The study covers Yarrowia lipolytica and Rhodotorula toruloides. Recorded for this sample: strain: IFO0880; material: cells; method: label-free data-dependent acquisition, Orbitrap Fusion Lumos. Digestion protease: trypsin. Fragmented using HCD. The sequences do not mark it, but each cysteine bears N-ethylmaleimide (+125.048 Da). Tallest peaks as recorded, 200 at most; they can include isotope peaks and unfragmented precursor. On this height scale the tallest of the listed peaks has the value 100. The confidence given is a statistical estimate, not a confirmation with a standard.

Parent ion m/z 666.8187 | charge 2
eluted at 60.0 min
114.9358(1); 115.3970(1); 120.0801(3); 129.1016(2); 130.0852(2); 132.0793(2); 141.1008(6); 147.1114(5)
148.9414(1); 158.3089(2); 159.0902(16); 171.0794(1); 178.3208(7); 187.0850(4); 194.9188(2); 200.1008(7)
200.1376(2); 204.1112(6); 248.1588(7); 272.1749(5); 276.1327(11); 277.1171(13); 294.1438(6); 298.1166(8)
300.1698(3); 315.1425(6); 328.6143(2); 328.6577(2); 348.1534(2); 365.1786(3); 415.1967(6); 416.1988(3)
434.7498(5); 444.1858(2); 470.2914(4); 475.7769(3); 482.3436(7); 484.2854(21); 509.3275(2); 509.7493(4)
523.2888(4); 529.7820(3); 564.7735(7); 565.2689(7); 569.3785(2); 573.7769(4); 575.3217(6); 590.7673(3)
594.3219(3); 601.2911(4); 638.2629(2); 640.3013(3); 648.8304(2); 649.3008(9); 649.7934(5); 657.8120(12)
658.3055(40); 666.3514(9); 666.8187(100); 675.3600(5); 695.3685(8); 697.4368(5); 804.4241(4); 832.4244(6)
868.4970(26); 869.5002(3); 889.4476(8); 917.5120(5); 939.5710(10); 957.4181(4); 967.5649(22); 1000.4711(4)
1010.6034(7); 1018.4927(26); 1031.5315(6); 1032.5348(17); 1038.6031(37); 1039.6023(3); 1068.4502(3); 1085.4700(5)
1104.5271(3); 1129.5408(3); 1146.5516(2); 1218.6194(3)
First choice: WQEGHTAFQTK, firm, 99%
PTMs: none
Calculated monoisotopic mass: 1331.6258 Da
Mass error: -2.3 ppm
Share of listed intensity explained: 46%
Bond coverage: 10 of 10
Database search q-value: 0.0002
Observed mass: 1331.623 Da
Specificity: one end was not made by the enzyme
Residues the ladder does not order: none
Assignments: 147.1114: y1, 248.1588: y2, 523.2888: y4, 594.3219: y5, 695.3685: y6, 832.4244: y7, 889.4476: y8, 1018.4927: y9, 509.7493: y9++, 1146.5516: y10, 573.7769: y10++, 315.1425: b2, 444.1858: b3, 638.2629: b5, 957.4181: b8, 1085.4700: b9, 129.1016: y1-H2O, 130.0852: y1-NH3, 1000.4711: y9-H2O, 564.7735: y10-H2O++, 565.2689: y10-NH3++, 298.1166: b2-NH3, 1068.4502: b9-NH3, 657.8120: precursor-H2O++, 658.3055: precursor-NH3++, 666.8187: precursor++, 120.0801: immonium F, 159.0902: immonium W